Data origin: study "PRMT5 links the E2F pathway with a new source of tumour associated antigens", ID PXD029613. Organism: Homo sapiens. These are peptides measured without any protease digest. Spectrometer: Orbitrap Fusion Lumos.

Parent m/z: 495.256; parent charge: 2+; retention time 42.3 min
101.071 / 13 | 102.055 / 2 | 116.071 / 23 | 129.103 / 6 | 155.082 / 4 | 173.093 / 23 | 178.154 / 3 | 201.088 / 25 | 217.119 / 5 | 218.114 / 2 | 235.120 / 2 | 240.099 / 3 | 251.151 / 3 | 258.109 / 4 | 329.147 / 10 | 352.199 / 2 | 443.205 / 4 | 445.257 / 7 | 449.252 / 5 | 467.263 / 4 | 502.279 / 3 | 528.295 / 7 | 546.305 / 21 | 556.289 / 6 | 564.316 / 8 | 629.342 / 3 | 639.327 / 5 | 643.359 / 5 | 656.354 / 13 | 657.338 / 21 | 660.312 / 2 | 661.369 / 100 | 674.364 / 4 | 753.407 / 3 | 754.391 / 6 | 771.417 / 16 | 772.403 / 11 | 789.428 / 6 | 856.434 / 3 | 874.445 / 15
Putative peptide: AEQPPHLTP, firm
Mods: none; Formula: C44H68N12O14; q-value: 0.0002; From protein: Phosphoserine phosphatase (PSPH, P78330); Location: 81-89; Species: Homo sapiens; Neutral mass: 988.497 Da; Order not fixed by the main ion series: A1-E2
Annotation: 116.071 (y1) | 217.119 (y2) | 467.263 (y4) | 564.316 (y5) | 661.369 (y6) | 789.428 (y7) | 201.088 (b2) | 329.147 (b3) | 660.312 (b6) | 874.445 (b8) | 449.252 (y4-H2O) | 546.305 (y5-H2O) | 643.359 (y6-H2O) | 771.417 (y7-H2O) | 772.403 (y7-NH3) | 856.434 (b8-H2O) | 173.093 (a2) | 235.120 (int PH) | 240.099 (int EQ-H2O) | 251.151 (int HL) | 258.109 (int EQ) | 352.199 (int HLT) | 445.257 (int PPHL) | 101.071 (imm. Q) | 102.055 (imm. E)